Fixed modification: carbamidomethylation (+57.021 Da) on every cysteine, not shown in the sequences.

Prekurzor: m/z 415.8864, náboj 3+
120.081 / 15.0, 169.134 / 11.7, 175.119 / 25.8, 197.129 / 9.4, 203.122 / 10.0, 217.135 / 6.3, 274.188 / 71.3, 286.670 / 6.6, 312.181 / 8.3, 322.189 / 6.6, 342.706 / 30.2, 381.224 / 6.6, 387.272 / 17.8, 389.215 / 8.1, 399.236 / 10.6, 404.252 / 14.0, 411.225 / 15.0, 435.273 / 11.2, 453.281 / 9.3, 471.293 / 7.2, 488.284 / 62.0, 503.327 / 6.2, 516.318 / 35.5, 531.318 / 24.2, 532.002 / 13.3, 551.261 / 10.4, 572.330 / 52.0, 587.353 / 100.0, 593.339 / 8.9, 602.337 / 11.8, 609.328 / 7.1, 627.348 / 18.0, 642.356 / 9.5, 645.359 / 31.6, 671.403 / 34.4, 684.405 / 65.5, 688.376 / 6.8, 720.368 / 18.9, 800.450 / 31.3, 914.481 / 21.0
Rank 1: MVTNEVHIFR [very high]
Mods: none
Molecular formula: C55H88N16O15S
Cleavages seen: 7 of 9
Protein: Eukaryotic translation initiation factor 2A (BN1205_075720, A0A125YPC2)
Taxon: Toxoplasma gondii
Observed mass: 1244.637 Da
Residues whose order the peaks leave open: M1-T3
Interpreted peaks: immonium F (120.081), y1 (175.119), a2 (203.122), y4^2 (286.670), y2 (322.189), y3 (435.273), y4 (572.330), y5 (671.403), y6 (800.450), y7 (914.481)
Likely interfering peptide: KQITMEELVR, 3+, precursor 416.23. Ions: y2 (274.188), y3 (387.272), b4 (471.293), y4 (516.318), b5 (602.337), y5 (645.359)

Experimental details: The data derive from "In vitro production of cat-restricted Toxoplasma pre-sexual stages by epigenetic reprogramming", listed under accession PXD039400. Species in the dataset: Homo sapiens and Toxoplasma gondii RH. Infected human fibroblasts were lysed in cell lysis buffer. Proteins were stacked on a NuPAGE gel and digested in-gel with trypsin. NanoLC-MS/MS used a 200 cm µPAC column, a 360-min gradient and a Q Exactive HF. Experimental condition: strain: RH AP2XII-1 mAID / AP2XI-2 mAID; material: infected human foreskin fibroblast cells; genotype: AP2XII-1 and AP2XI-2 conditional double knockdown (auxin-inducible degron); treatment: indole-3-acetic acid (AP2 depletion); time: 48 h; medium: DMEM with 10% fetal bovine serum. Proteins were subjected to digestion with trypsin. Data acquired on Q Exactive HF.